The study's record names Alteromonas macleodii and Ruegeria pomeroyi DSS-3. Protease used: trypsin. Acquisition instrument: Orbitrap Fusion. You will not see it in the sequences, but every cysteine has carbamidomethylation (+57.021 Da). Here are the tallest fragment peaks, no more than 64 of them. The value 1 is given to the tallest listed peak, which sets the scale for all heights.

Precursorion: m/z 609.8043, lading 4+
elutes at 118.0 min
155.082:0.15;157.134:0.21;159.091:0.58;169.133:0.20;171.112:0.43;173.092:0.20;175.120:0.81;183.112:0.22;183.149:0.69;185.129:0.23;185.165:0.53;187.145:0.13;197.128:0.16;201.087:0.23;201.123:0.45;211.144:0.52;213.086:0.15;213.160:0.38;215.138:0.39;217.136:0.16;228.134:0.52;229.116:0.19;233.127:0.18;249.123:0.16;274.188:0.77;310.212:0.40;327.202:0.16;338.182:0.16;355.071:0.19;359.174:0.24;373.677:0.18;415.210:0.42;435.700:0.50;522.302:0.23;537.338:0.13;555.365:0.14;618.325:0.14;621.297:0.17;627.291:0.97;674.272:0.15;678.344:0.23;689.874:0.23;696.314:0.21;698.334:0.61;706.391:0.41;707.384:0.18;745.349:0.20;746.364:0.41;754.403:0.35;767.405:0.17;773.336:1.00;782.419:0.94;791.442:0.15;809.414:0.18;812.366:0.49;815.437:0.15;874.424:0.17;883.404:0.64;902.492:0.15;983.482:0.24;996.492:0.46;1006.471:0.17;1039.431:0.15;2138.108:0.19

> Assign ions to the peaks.
* 415.210 = y3 +HMK
* 627.291 = y5 +PD
* 698.334 = y6 +A
* 812.366 = y7 +N
* 883.404 = y8 +A
* 996.492 = y9 +L
* 621.297 = y11^2 +NM
* 201.123 = b2 +VT
* 338.182 = b3 +H
* 773.336 = b7
* 435.700 = b8^2 +P
* 983.482 = b9 +I
* 183.112 = b2-H2O
* 745.349 = a7
* 310.212 = internal-PIV
* 327.202 = internal-VLN
* 359.174 = internal-LNM
* 537.338 = internal-PIVLN

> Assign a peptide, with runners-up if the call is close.
VTHFCGAPIVLNMLANAPDHMK
Chance of being right: 99%